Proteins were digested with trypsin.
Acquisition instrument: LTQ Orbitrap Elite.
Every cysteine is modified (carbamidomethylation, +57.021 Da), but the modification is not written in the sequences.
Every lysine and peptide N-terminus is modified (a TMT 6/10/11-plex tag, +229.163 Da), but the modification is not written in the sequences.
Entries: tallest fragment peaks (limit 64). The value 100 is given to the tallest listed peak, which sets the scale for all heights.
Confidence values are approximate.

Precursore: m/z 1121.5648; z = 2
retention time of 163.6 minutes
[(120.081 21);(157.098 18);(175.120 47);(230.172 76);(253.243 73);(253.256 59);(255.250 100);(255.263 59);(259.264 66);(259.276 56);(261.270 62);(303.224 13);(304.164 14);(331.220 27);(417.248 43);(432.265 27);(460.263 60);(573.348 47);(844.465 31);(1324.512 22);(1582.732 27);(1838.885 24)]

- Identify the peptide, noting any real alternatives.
  TELSPSIFNFEESDLER
Chance of being right: 0.90
Other possibilities: none in contention

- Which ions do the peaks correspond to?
  230.172: whole tag; 460.263: b2; 573.348: b3; 175.120: y1; 417.248: y3; 844.465: b6; 432.265: a2; 331.220: b1; 120.081: imm F; 304.164: y2; 303.224: a1